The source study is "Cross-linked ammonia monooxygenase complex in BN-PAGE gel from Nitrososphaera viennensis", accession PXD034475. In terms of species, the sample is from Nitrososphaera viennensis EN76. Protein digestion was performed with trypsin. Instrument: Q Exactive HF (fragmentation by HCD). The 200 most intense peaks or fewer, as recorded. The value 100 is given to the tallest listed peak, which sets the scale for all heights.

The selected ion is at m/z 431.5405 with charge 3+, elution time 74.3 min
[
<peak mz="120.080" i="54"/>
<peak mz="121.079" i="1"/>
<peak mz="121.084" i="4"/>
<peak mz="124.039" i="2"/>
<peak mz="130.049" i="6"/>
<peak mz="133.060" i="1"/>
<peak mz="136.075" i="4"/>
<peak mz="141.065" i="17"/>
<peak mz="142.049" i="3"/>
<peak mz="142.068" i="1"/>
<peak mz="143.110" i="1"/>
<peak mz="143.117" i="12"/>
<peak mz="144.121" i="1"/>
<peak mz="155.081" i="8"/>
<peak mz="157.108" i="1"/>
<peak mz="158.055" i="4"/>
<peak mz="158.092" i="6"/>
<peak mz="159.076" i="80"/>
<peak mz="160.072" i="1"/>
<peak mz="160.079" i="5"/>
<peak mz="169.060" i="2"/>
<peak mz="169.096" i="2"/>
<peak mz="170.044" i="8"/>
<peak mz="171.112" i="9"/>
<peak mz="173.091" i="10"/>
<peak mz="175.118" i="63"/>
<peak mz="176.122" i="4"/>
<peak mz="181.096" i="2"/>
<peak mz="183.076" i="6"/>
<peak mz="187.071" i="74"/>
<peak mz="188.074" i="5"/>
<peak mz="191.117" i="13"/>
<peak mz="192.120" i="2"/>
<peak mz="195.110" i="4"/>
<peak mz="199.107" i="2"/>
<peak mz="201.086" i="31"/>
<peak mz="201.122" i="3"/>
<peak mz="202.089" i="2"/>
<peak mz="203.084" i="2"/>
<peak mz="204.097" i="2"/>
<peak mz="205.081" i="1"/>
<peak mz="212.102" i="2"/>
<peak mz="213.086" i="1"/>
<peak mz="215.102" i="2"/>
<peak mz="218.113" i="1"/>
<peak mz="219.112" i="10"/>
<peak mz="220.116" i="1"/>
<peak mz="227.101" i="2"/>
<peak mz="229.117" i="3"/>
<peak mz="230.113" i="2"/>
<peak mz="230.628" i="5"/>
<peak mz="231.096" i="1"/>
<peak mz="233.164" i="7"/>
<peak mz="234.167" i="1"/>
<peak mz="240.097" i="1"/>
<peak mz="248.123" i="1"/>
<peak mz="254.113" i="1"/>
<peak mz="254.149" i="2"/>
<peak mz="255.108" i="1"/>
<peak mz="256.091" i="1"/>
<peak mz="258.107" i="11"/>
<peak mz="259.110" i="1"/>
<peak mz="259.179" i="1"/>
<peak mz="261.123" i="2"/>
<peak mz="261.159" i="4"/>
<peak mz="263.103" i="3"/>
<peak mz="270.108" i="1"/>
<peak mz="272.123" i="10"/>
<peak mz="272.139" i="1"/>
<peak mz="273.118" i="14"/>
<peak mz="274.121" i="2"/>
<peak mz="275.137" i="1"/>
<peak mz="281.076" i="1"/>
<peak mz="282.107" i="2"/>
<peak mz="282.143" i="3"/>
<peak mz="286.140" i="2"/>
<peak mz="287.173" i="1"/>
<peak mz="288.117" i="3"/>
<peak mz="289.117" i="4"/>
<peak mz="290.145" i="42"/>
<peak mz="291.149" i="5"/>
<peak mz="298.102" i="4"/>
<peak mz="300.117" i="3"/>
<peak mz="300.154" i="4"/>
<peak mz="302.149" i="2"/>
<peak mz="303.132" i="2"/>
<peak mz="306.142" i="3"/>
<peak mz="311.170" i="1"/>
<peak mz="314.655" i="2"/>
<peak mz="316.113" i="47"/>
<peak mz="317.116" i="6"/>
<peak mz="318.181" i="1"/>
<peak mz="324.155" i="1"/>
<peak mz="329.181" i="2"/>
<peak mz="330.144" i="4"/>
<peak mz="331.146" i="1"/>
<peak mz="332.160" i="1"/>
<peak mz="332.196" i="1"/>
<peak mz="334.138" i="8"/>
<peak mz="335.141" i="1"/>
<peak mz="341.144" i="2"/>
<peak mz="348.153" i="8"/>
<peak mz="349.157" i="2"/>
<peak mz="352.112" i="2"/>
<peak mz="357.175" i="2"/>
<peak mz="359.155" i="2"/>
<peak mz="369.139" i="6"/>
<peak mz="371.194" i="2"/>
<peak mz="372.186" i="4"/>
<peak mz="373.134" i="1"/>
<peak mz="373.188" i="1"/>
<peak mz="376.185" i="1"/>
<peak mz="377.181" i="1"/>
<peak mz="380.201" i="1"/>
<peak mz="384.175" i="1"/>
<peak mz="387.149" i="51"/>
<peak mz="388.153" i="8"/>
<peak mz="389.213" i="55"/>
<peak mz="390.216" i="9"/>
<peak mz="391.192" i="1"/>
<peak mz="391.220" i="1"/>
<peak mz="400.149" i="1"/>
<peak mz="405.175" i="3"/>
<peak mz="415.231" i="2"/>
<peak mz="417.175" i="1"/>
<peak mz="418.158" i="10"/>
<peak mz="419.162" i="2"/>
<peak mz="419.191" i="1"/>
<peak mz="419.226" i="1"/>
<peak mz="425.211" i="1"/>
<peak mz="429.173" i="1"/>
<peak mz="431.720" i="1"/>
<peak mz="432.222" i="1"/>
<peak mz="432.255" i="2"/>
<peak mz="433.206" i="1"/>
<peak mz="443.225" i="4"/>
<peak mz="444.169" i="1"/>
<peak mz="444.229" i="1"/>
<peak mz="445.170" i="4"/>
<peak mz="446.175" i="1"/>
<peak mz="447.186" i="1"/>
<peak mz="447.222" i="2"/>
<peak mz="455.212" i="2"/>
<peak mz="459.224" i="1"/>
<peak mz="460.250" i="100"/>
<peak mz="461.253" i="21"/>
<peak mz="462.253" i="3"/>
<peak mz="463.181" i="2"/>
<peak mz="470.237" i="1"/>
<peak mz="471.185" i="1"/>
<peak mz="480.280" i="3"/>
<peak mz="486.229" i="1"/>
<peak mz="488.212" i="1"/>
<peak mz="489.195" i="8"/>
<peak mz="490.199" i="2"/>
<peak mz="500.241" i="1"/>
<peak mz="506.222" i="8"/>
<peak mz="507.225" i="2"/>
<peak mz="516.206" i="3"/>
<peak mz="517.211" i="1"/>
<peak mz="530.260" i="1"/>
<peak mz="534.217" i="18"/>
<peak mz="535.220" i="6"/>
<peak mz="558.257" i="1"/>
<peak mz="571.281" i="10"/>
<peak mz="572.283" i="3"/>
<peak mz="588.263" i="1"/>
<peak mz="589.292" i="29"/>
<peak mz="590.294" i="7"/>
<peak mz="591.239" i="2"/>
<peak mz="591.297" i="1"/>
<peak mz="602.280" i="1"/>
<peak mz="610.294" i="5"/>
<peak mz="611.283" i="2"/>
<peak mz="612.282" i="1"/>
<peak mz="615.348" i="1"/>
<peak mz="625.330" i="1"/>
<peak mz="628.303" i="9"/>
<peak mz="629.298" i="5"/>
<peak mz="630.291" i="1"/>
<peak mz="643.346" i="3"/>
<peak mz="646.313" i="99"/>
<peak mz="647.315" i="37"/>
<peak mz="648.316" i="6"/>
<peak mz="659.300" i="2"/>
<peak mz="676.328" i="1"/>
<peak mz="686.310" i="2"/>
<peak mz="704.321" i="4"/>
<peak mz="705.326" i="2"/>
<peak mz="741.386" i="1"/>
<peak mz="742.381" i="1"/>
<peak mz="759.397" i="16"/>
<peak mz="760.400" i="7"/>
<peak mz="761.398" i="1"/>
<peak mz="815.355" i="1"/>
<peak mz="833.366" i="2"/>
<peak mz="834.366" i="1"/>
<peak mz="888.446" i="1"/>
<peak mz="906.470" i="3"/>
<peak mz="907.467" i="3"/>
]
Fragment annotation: 175.118 = y1 +R; 290.145 = y2 +D; 389.213 = y3 +V; 195.110 = y3^2+; 460.250 = y4 +A; 230.628 = y4^2+; 589.292 = y5 +E; 646.313 = y6 +G; 759.397 = y7 +L; 380.201 = y7^2+; 906.470 = y8 +F; 187.071 = b2 +DA; 316.113 = b3 +E; 387.149 = b4 +A; 534.217 = b5 +F; 704.321 = b7 +LG; 833.366 = b8 +E; 157.108 = y1-H2O; 158.092 = y1-NH3; 273.118 = y2-NH3; 372.186 = y3-NH3; 443.225 = y4-NH3; 571.281 = y5-H2O; 628.303 = y6-H2O; 314.655 = y6-H2O^2+; 741.386 = y7-H2O; 371.194 = y7-H2O^2+; 888.446 = y8-H2O; 169.060 = b2-H2O; 298.102 = b3-H2O; 369.139 = b4-H2O; 516.206 = b5-H2O; 686.310 = b7-H2O; 815.355 = b8-H2O; 159.076 = a2; 288.117 = a3; 359.155 = a4; 506.222 = a5; 676.328 = a7; 143.117 = LG-CO internal; 171.112 = LG internal; 173.091 = AE-CO internal; 183.076 = AE-H2O internal; 191.117 = AF-CO internal; 201.086 = AE internal; 215.102 = VD internal; 219.112 = AF internal; 233.164 = FL-CO internal; 240.097 = GEA-H2O internal; 254.113 = AEA-H2O internal; 258.107 = GEA internal; 261.159 = FL internal; 272.123 = AEA internal; 282.143 = LGE-H2O internal; 286.140 = AVD internal; 300.154 = LGE internal; 318.181 = FLG internal; 330.144 = EAF-H2O internal; 332.196 = AFL internal; 348.153 = EAF internal; 357.175 = GEAV internal; 419.191 = AEAF internal; 447.222 = FLGE internal; 120.080 = immonium F; 121.084 = immonium F isotope; 144.121 = LG-CO internal isotope; 160.079 = a2 isotope; 176.122 = y1 isotope; 188.074 = b2 isotope; 192.120 = AF-CO internal isotope; 202.089 = AE internal isotope; 220.116 = AF internal isotope; 234.167 = FL-CO internal isotope; 259.110 = GEA internal isotope; 274.121 = y2-NH3 isotope; 291.149 = y2 isotope; 317.116 = b3 isotope; 331.146 = EAF-H2O internal isotope; 349.157 = EAF internal isotope; 373.188 = y3-NH3 isotope; 388.153 = b4 isotope; 390.216 = y3 isotope; 391.220 = y3 2nd isotope; 444.229 = y4-NH3 isotope; 461.253 = y4 isotope; 462.253 = y4 2nd isotope; 507.225 = a5 isotope; 517.211 = b5-H2O isotope; 535.220 = b5 isotope; 572.283 = y5-H2O isotope; 590.294 = y5 isotope; 591.297 = y5 2nd isotope; 647.315 = y6 isotope; 648.316 = y6 2nd isotope; 705.326 = b7 isotope; 760.400 = y7 isotope; 761.398 = y7 2nd isotope; 834.366 = b8 isotope; 907.467 = y8 isotope
ID: DAEAFLGEAVDR - 99%
Formula: C55H85N15O21
Theoretical neutral mass: 1291.6044 Da
Precursor error: -3.7 ppm
Share of listed intensity explained: 84%
Bond coverage: 10 of 11
Taxon: Nitrososphaera viennensis